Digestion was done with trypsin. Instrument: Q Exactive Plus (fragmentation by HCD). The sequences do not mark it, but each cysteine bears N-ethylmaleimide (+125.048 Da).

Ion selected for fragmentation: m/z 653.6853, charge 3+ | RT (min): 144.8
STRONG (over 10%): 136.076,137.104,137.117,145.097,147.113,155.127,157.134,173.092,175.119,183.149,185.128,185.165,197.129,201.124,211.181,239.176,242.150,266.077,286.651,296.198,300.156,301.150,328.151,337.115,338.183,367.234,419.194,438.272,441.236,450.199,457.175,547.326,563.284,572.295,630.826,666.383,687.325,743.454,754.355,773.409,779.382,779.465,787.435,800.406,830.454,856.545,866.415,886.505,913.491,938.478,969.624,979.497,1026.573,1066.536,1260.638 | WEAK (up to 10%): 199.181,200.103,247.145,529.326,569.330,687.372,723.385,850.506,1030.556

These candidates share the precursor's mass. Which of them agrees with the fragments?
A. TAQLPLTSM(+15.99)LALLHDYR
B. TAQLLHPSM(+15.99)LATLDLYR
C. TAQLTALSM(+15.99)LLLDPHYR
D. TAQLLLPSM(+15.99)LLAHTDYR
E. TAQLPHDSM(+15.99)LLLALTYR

TAQLTALSM(+15.99)LLLDPHYR, choice C.

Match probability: 99%
Interpreted peaks:
| m/z | ion |
|---|---|
| 572.295 | y4 |
| 800.406 | y6 |
| 145.097 | a2 |
| 687.325 | y5 |
| 136.076 | Y immonium |
| 301.150 | b3 |
| 173.092 | b2 |
| 913.491 | y7 |
| 773.409 | y13^2 |
| 630.826 | y10^2 |
| 1026.573 | y8 |
| 175.119 | y1 |
| 286.651 | y4^2 |
| 338.183 | y2 |
| 1260.638 | y10 |
| 419.194 | int(ALSM(+15.99)) |
| 687.372 | y11^2 |